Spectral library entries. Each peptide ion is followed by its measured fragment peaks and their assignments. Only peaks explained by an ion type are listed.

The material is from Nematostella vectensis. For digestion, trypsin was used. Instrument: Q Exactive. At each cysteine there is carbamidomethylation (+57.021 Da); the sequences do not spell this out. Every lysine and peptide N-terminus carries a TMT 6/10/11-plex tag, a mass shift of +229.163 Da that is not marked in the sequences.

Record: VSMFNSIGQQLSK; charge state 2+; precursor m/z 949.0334
x 230.169, y 999, annotation whole tag / x 301.242, y 275, annotation a1 / x 329.237, y 416, annotation b1
x 376.274, y 320, annotation y1 / x 416.269, y 238, annotation b2 / x 463.305, y 375, annotation y2
x 519.314, y 75, annotation a3 / x 547.308, y 215, annotation b3 / x 576.388, y 212, annotation y3
x 666.380, y 76, annotation a4 / x 694.376, y 173, annotation b4 / x 704.446, y 157, annotation y4
x 808.419, y 202, annotation b5 / x 832.505, y 57, annotation y5 / x 867.454, y 80, annotation a6
x 877.439, y 83, annotation b6-H2O / x 889.525, y 486, annotation y6 / x 895.449, y 293, annotation b6
x 940.025, y 130, annotation precursor-H2O++ / x 980.539, y 83, annotation a7 / x 990.523, y 65, annotation b7-H2O
x 1002.610, y 117, annotation y7 / x 1008.534, y 162, annotation b7 / x 1065.556, y 92, annotation b8
x 1089.640, y 134, annotation y8 / x 1193.614, y 122, annotation b9 / x 1203.682, y 137, annotation y9
x 1321.672, y 134, annotation b10 / x 1350.751, y 127, annotation y10 / x 1434.750, y 89, annotation b11
x 1481.786, y 71, annotation y11 / x 1568.822, y 189, annotation y12
Certainty: secure, 99%

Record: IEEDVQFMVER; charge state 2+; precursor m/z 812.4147
x 101.071, y 100, annotation Q immonium / x 104.053, y 87, annotation M immonium / x 112.087, y 84, annotation R-NH3 immonium
x 120.080, y 329, annotation F immonium / x 175.118, y 731, annotation y1 / x 230.169, y 999, annotation whole tag
x 287.134, y 74, annotation y2-NH3 / x 315.257, y 269, annotation a1 / x 343.252, y 312, annotation b1
x 472.295, y 165, annotation b2 / x 601.336, y 107, annotation b3 / x 681.336, y 71, annotation y5
x 716.362, y 578, annotation b4 / x 809.393, y 71, annotation y6 / x 815.430, y 208, annotation b5
x 908.461, y 498, annotation y7 / x 943.489, y 432, annotation b6 / x 1023.487, y 107, annotation y8
x 1090.556, y 216, annotation b7 / x 1152.528, y 195, annotation y9 / x 1221.595, y 139, annotation b8
x 1281.572, y 341, annotation y10 / x 1449.693, y 102, annotation b10
Certainty: secure, 99%

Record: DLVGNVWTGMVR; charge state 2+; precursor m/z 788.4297
x 158.092, y 103, annotation y1-NH3 / x 159.091, y 288, annotation W immonium / x 175.119, y 600, annotation y1
x 230.170, y 999, annotation whole tag / x 257.160, y 101, annotation y2-NH3 / x 317.202, y 85, annotation a1
x 345.196, y 700, annotation b1 / x 430.285, y 172, annotation a2 / x 458.280, y 384, annotation b2
x 557.348, y 217, annotation b3 / x 728.411, y 330, annotation b5 / x 749.373, y 106, annotation y6
x 799.485, y 90, annotation a6 / x 827.481, y 379, annotation b6 / x 1013.564, y 104, annotation b7
x 1019.508, y 364, annotation y9 / x 1118.574, y 259, annotation y10 / x 1171.628, y 82, annotation b9
x 1231.658, y 344, annotation y11
Certainty: secure, 99%

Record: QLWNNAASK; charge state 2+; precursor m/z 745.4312
x 230.170, y 999, annotation whole tag / x 330.233, y 277, annotation a1 / x 358.228, y 791, annotation b1
x 376.275, y 219, annotation y1 / x 443.317, y 114, annotation a2 / x 463.307, y 261, annotation y2
x 471.312, y 408, annotation b2 / x 534.344, y 208, annotation y3 / x 605.380, y 139, annotation y4
x 629.394, y 61, annotation a3 / x 657.391, y 107, annotation b3 / x 719.423, y 116, annotation y5
x 771.433, y 96, annotation b4 / x 816.439, y 32, annotation y6-NH3 / x 833.465, y 179, annotation y6
x 885.476, y 100, annotation b5 / x 956.513, y 82, annotation b6 / x 1019.545, y 127, annotation y7
x 1027.548, y 54, annotation b7 / x 1132.625, y 89, annotation y8
Certainty: secure, 99%

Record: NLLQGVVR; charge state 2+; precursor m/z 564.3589
x 101.071, y 72, annotation Q immonium / x 112.087, y 82, annotation R-NH3 immonium / x 158.092, y 164, annotation y1-NH3
x 175.118, y 999, annotation y1 / x 186.087, y 53, annotation int QG / x 230.169, y 483, annotation whole tag
x 257.160, y 239, annotation y2-NH3 / x 274.186, y 63, annotation y2 / x 285.155, y 50, annotation int QGV
x 316.217, y 84, annotation a1 / x 344.211, y 344, annotation b1 / x 429.301, y 122, annotation a2
x 430.276, y 102, annotation y4 / x 457.295, y 372, annotation b2 / x 541.308, y 63, annotation y5-NH3
x 555.352, y 61, annotation precursor-H2O++ / x 555.843, y 252, annotation precursor-NH3++ / x 558.334, y 115, annotation y5
x 570.379, y 385, annotation b3 / x 671.417, y 201, annotation y6 / x 698.436, y 227, annotation b4
x 755.458, y 743, annotation b5 / x 784.500, y 199, annotation y7 / x 826.531, y 143, annotation a6
x 854.526, y 375, annotation b6 / x 953.589, y 69, annotation b7
Certainty: secure, 99%

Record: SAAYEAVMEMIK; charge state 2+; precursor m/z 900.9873
x 136.075, y 64, annotation Y immonium / x 230.170, y 999, annotation whole tag / x 289.206, y 104, annotation a1
x 317.201, y 315, annotation b1 / x 360.244, y 151, annotation a2 / x 376.275, y 743, annotation y1
x 388.238, y 371, annotation b2 / x 431.281, y 118, annotation a3 / x 459.275, y 543, annotation b3
x 489.359, y 249, annotation y2 / x 594.343, y 97, annotation a4 / x 620.399, y 300, annotation y3
x 622.338, y 317, annotation b4 / x 749.441, y 200, annotation y4 / x 751.380, y 534, annotation b5
x 822.417, y 631, annotation b6 / x 880.481, y 364, annotation y5 / x 893.490, y 62, annotation a7
x 921.486, y 502, annotation b7 / x 979.549, y 186, annotation y6 / x 1050.586, y 231, annotation y7
x 1052.526, y 208, annotation b8 / x 1179.627, y 161, annotation y8 / x 1181.569, y 380, annotation b9
x 1312.609, y 199, annotation b10 / x 1342.691, y 144, annotation y9 / x 1413.728, y 100, annotation y10
x 1425.693, y 85, annotation b11 / x 1484.763, y 71, annotation y11
Certainty: secure, 99%